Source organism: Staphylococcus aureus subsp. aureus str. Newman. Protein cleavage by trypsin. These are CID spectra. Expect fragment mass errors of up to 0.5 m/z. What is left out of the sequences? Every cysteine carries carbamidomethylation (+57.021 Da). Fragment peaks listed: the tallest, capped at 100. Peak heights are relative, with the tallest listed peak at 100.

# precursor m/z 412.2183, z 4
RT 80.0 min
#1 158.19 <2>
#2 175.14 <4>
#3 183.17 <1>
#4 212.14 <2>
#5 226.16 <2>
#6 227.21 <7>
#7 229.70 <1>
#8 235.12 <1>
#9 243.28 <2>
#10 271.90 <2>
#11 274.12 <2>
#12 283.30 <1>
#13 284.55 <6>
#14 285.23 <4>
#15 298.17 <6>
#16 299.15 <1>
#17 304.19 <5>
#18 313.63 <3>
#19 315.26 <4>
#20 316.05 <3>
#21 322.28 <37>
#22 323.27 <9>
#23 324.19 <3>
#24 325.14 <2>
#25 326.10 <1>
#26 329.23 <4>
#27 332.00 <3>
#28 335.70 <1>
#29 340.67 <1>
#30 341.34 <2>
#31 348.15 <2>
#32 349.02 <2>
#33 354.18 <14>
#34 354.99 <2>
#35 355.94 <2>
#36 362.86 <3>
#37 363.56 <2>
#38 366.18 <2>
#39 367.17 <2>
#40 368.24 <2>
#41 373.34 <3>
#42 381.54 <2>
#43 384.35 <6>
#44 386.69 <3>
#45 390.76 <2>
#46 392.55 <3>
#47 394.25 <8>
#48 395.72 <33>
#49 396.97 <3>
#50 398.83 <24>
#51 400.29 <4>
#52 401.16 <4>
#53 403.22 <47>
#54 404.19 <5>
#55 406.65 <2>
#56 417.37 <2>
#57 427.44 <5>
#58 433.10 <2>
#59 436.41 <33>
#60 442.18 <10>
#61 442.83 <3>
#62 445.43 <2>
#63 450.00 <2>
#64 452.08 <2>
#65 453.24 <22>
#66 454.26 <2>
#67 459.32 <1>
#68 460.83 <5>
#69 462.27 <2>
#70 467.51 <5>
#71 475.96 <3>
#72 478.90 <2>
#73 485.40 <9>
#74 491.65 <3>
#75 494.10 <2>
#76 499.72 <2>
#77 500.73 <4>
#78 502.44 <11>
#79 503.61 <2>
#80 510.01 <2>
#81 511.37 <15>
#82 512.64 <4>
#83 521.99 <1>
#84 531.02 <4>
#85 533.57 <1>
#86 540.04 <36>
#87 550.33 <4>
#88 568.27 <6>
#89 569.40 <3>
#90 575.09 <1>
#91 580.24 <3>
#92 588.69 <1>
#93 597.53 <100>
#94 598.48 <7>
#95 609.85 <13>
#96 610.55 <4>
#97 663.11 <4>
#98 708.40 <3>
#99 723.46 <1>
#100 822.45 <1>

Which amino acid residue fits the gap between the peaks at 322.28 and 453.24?
A difference of 130.96 is observed; it matches methionine (M), residue mass 131.04.

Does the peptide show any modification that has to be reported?
No, none to report.

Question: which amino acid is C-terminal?
Arginine, R.

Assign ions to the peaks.
175.14 -> y1; 322.28 -> y2; 453.24 -> y3; 568.27 -> y4; 373.34 -> b3; 511.37 -> b9(2+); 540.04 -> b10(2+); 597.53 -> b11(2+); 502.44 -> b9-H2O(2+); 398.83 -> b11(3+) or y7-NH3(2+); 454.26 -> y3 13C; 569.40 -> y4 13C

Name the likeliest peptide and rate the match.
1. KFPIPHISTGDMFR (99%)

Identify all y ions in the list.
y1, y2, y3 and y4.